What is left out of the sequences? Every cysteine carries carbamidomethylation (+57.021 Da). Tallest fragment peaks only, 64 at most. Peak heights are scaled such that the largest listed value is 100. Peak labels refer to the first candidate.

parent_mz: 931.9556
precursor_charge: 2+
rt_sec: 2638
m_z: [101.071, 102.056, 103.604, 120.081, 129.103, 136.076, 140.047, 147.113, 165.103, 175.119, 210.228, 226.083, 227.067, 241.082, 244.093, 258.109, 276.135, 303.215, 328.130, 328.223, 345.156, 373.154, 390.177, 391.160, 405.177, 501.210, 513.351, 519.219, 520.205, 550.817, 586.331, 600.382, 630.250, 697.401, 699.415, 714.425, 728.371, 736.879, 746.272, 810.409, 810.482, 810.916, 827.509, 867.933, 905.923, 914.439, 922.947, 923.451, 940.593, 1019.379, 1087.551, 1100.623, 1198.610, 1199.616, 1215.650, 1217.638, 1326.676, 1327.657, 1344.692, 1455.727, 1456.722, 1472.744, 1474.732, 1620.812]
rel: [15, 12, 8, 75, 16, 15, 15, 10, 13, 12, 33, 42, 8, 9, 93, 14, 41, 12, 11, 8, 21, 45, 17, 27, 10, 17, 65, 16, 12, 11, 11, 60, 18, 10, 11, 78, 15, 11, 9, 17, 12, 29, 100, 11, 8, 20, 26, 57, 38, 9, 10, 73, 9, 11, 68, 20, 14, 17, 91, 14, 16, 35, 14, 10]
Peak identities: 147.113 y1, 303.215 y2, 513.351 y4, 600.382 y5, 714.425 y6, 827.509 y7, 940.593 y8, 1100.623 y9, 550.817 y9^2+, 1215.650 y10, 1344.692 y11, 1472.744 y12, 736.879 y12^2+, 810.409 y13^2+, 244.093 b2, 391.160 b3, 519.219 b4, 129.103 y1-H2O, 697.401 y6-NH3, 810.482 y7-NH3, 1326.676 y11-H2O, 1327.657 y11-NH3, 1455.727 y12-NH3, 728.371 y12-NH3^2+, 226.083 b2-H2O, 227.067 b2-NH3, 373.154 b3-H2O, 501.210 b4-H2O, 630.250 b5-H2O, 1019.379 b8-NH3, 102.056 a1, 922.947 precursor-H2O^2+, 923.451 precursor-NH3^2+, 258.109 internal-QE, 276.135 internal-FQ, 390.177 internal-NFQ, 405.177 internal-FQE, 520.205 internal-FQED, 101.071 immonium Q, 120.081 immonium F, 810.916 y13^2+ 13C, 1456.722 y12-NH3 13C
Proposed peptides: {"ENFQEDCILNSPLRK": "99%"}
Calculated monoisotopic mass: 1861.8992 Da | Error: -1.4 ppm | Matched intensity: 83% | Measured neutral mass: 1861.897 Da

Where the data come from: The sample under study is from Actinia fragacea. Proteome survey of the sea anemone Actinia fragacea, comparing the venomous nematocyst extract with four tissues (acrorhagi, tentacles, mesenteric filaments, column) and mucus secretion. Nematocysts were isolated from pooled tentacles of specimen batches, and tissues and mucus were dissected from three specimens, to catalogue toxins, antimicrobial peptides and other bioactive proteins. Experimental condition: extract: SDT buffer protein extract, trypsin digest. The proteins were cleaved with trypsin. Instrument used: Q Exactive HF. Fragmentation used: HCD.